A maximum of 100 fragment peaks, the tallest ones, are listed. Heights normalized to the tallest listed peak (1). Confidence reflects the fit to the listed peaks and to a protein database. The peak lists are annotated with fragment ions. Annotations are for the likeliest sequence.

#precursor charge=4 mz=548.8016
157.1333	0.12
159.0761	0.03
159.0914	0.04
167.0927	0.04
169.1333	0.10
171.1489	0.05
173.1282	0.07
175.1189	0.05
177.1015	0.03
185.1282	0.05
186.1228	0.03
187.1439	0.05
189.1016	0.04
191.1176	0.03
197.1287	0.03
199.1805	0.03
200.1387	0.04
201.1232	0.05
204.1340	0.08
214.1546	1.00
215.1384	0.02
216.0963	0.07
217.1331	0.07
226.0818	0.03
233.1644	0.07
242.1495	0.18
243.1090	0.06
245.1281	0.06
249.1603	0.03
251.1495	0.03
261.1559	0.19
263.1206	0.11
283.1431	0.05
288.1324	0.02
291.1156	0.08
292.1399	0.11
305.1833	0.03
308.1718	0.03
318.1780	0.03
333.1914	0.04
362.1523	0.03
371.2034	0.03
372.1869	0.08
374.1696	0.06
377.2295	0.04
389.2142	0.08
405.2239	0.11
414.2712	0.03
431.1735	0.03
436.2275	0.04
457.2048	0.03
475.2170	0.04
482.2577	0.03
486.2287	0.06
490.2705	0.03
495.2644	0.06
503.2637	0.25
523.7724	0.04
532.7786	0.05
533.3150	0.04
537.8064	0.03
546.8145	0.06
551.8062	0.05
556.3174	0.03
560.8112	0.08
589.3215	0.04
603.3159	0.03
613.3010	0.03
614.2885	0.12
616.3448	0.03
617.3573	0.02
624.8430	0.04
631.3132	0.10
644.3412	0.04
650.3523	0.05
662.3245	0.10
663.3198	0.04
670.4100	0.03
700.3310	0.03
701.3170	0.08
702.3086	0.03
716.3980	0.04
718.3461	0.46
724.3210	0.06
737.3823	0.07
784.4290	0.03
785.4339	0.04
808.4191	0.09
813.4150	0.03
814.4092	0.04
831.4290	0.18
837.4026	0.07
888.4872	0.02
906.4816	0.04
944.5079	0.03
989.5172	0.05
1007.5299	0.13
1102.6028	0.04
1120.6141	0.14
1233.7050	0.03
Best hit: unidentified
Neutral mass: 2191.177 Da

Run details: The sample: material: lung. Digestion enzyme: trypsin. Fragmentation: HCD.